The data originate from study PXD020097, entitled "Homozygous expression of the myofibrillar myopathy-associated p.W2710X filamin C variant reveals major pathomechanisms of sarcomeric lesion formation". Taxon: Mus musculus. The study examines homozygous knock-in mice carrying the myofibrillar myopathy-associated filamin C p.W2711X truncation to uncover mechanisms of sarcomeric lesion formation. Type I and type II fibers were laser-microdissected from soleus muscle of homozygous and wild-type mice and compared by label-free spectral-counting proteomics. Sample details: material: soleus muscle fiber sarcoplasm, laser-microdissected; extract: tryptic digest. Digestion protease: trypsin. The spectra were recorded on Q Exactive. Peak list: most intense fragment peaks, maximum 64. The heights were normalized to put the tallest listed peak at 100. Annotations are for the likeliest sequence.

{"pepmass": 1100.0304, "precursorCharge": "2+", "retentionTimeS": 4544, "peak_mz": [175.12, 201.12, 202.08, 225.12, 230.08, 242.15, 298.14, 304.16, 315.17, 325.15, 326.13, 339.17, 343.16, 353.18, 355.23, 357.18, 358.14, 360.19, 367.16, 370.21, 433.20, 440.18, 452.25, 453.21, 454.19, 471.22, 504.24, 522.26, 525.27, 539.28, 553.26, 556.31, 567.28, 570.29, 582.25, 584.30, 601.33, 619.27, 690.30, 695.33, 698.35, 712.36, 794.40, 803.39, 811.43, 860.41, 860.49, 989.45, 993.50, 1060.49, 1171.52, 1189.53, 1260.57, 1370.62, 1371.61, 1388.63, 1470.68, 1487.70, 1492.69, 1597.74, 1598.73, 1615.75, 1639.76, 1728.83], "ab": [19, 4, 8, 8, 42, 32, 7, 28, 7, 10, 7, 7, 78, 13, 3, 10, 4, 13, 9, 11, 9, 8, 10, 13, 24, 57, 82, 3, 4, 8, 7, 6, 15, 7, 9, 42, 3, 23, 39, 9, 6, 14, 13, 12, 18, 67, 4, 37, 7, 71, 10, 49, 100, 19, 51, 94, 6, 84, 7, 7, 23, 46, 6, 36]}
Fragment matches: y1+ (175.12); y2+ (304.16); y3+ (433.20); y4+ (504.24); y5+ (619.27); y6+ (690.30); y7+ (803.39); y8+ (860.41); y9+ (989.45); y10+ (1060.49); y11+ (1189.53); y12+ (1260.57); y13+ (1388.63); y14+ (1487.70); y15+ (1615.75); y16+ (1728.83); b2+ (230.08); b3+ (343.16); b4+ (471.22); b5+ (584.30); b6+ (712.36); b7+ (811.43); y11-H2O+ (1171.52); y13-H2O+ (1370.62); y13-NH3+ (1371.61); y15-H2O+ (1597.74); y15-NH3+ (1598.73); b3-H2O+ (325.15); b3-NH3+ (326.13); b4-H2O+ (453.21); b4-NH3+ (454.19); b5-NH3+ (567.28); b6-NH3+ (695.33); b7-NH3+ (794.40); b9-NH3+ (993.50); a2+ (202.08); a3+ (315.17); a5+ (556.31); internal-LQ (242.15); internal-LQL (355.23); internal-DLQ (357.18); internal-QLQ (370.21)
Best hit: NDLQLQVQAEAEGLADAEER (prob. 99%)
Elemental formula: C90H147N27O37; Mass error: +0.5 ppm; Protein match: Myosin-2 (Myh2, G3UW82); Protein positions: 892-911